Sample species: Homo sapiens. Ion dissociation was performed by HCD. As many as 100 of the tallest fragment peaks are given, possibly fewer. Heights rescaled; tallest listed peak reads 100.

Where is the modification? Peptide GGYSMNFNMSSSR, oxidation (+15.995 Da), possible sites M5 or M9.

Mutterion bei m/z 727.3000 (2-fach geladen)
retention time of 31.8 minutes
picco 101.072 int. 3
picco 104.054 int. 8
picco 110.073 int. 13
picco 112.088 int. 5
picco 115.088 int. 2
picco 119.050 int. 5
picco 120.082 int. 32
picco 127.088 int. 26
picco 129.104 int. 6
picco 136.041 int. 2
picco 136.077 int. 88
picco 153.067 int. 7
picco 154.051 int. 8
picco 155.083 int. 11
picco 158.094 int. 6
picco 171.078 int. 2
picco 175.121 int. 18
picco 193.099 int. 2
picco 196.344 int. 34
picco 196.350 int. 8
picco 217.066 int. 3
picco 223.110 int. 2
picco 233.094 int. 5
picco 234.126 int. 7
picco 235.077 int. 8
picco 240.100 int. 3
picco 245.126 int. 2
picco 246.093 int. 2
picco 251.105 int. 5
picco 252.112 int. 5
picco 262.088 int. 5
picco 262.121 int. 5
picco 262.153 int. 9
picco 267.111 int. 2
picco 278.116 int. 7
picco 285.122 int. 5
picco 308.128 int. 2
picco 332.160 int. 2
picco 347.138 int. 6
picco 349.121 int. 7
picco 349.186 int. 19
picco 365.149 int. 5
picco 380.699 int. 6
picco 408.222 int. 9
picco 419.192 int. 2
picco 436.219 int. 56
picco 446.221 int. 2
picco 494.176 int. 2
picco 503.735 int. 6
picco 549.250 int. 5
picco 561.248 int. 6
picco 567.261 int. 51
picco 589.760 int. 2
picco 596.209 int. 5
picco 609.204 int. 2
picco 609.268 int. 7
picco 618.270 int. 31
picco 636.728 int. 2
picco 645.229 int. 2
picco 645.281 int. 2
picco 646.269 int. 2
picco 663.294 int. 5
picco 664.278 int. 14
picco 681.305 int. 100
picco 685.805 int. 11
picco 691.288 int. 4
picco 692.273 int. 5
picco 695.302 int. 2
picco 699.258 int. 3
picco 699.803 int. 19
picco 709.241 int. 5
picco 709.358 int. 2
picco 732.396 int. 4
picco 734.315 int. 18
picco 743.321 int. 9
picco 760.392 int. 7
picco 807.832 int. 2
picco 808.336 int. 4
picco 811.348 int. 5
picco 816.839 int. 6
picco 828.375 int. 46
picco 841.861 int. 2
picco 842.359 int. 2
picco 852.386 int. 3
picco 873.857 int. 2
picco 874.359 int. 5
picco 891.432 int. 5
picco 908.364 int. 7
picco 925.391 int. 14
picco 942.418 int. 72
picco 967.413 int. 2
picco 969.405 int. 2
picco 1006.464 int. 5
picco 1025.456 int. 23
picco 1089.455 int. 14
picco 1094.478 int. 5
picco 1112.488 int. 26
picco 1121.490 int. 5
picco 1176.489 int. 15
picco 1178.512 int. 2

The site turns out to be M5: GGYSM(ox)NFNMSSSR. y5 at 567.261, y6 at 681.305 and y8 at 942.418 can be matched with the modification on M5, but not with it on M9.

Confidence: 99%
Labelled peaks:
681.31 → y6
136.08 → immonium Y
942.42 → y8
436.22 → y4
567.26 → y5
828.38 → y7
120.08 → immonium F
1112.49 → y10-64
1025.46 → y9-64
349.19 → y3
175.12 → y1
1176.49 → y10
664.28 → y6-17
925.39 → y8-17
1089.46 → y9
262.15 → y2
235.08 → internal SM(ox)
104.05 → immonium M
234.13 → internal NF-28
278.12 → b3
349.12 → internal SM(ox)N
158.09 → y1-17
347.14 → b4-18
549.25 → y5-18
811.35 → y7-17
233.09 → internal YS-18
262.09 → internal M(ox)N
262.12 → internal NF
663.29 → y6-18
112.09 → immonium R-17
365.15 → b4
251.11 → internal YS
217.07 → internal SM(ox)-18
246.09 → internal NM
609.20 → b6-17
695.30 → parent-64^2
245.13 → y2-17
308.13 → internal GYS
494.18 → b5-18
419.19 → y4-17
332.16 → y3-17
223.11 → internal YS-28